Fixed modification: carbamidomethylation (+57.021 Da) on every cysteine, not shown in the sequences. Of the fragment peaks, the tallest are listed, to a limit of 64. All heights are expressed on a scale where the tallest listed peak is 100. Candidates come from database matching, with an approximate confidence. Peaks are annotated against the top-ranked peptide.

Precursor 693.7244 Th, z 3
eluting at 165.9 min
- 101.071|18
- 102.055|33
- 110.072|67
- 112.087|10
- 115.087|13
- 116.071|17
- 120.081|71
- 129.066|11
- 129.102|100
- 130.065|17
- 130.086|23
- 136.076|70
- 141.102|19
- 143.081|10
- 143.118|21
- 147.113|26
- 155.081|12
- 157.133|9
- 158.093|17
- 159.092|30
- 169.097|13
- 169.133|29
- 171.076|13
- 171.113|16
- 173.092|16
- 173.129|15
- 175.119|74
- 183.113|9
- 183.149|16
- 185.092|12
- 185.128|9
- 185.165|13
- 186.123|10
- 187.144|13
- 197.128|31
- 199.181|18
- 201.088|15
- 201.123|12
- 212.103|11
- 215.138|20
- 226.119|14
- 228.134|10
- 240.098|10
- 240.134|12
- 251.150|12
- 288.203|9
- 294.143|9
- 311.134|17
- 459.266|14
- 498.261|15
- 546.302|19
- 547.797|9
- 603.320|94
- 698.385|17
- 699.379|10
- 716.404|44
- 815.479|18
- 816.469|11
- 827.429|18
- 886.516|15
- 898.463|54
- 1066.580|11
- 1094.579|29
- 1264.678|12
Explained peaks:
175.119 y1+
288.203 y2+
459.266 y5+
546.302 y6+
603.320 y7+
716.404 y8+
815.479 y9+
886.516 y10+
698.385 b6+
827.429 b7+
898.463 b8+
498.261 b9++
1094.579 b10+
547.797 b10++
1264.678 b12+
158.093 y1-NH3+
699.379 y8-NH3+
228.134 int GGL
102.055 imm. E
112.087 imm. R-NH3
Leading candidate: LRIEADEAPVVAVLGSGGGLR
Reliability: 99%
Alternative assignments: none found
Monoisotopic mass: 2078.1484 Da | Precursor error: +1.4 ppm | Explained intensity: 36% | Cleavages seen: 13 of 20 | From protein: Cytosolic phospholipase A2 gamma (PLA2G4C, Q9UP65) | Position in protein: 34-54 | Organism: Homo sapiens | Precursor neutral mass: 2078.151 Da | Order not shown by the fragments: L1-D6

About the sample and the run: This sample is of Homo sapiens origin. Conditions of this sample: strain: HUVEC (primary human umbilical vein endothelial cells); material: endothelial cells; treatment: interleukin 1-beta; extract: cytoplasmic fraction; method: Q Exactive, data-dependent acquisition, label-free. Digestion protease: trypsin. Fragmentation type: HCD.